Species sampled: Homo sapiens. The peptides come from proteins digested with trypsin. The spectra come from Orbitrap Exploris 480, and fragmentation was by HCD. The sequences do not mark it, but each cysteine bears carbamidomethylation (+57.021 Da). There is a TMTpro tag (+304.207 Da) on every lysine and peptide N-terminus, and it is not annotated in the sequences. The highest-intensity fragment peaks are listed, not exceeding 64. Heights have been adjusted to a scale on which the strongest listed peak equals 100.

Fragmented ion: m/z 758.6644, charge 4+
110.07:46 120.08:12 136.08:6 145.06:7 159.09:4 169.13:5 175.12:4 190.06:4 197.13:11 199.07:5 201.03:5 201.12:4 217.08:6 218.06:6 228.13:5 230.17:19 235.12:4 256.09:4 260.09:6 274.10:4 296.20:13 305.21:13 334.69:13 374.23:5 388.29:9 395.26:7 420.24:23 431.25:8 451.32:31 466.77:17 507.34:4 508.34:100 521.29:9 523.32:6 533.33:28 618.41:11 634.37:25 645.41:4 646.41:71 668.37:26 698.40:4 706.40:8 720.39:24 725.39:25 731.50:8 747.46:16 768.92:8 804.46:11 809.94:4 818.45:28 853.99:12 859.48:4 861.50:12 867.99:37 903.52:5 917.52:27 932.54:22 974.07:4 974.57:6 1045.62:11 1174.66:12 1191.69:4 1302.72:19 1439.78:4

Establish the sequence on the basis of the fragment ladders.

From precursor m/z 758.6644 and charge 4+, the neutral mass comes to 3030.628 Da.

y series, reading in from the C-terminus, initial value water plus a proton (19.018):
y1 451.32: +432.30 = K(+304.21)
y2 508.34: +57.02 = G
y3 668.37: +160.03 = C(+57.02)
y4 725.39: +57.02 = G
Last y -> MH+ (whole peptide): 2306.25 = a stretch that the mass alone does not identify

Series: b; read from: N-terminus; start: a proton (1.007):
b1 420.24: +419.23 = D with the terminal +304.21
b2 521.29: +101.05 = T
b3 634.37: +113.08 = L/I
b4 747.46: +113.09 = L/I
b5 861.50: +114.04 = N
b6 932.54: +71.04 = A
b7 1045.62: +113.08 = L/I
b8 1174.66: +129.04 = E
b9 1302.72: +128.06 = Q
b10 1439.78: +137.06 = H

b 1439.78 plus y 725.39 differs from the neutral mass plus two protons by 867.47 = a stretch that the mass alone does not identify

What the steps support is DTLLNALEQH[gap 867.47]GCGK; they leave the rest open. I and L are not distinguished.

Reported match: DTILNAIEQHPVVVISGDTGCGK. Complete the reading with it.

PVVVISGDT accounts for the 867.47 gap (calc. 867.470).
The peptide's calculated mass is 3030.631 Da.

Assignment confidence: very high, 99%
Peak annotations: 451.32 (y_1), 508.34 (y_2), 668.37 (y_3), 334.69 (y_3++), 725.39 (y_4), 420.24 (b_1), 521.29 (b_2), 634.37 (b_3), 747.46 (b_4), 861.50 (b_5), 932.54 (b_6), 1045.62 (b_7), 1174.66 (b_8), 1302.72 (b_9), 1439.78 (b_10), 720.39 (b_10++), 768.92 (b_11++), 818.45 (b_12++), 867.99 (b_13++), 917.52 (b_14++), 974.07 (b_15++), 809.94 (b_12-NH3++), 859.48 (b_13-NH3++), 145.06 (int SG), 169.13 (int PV-CO), 190.06 (int GC-CO), 197.13 (int PV), 199.07 (int DT-H2O), 201.12 (int IS), 217.08 (int DT), 218.06 (int GC), 228.13 (int LN), 235.12 (int HP), 256.09 (int GDT-H2O), 260.09 (int SGD), 274.10 (int GDT), 296.20 (int PVV), 395.26 (int PVVV), 110.07 (H immonium), 305.21 (intact tag), 974.57 (b_15++ 13C)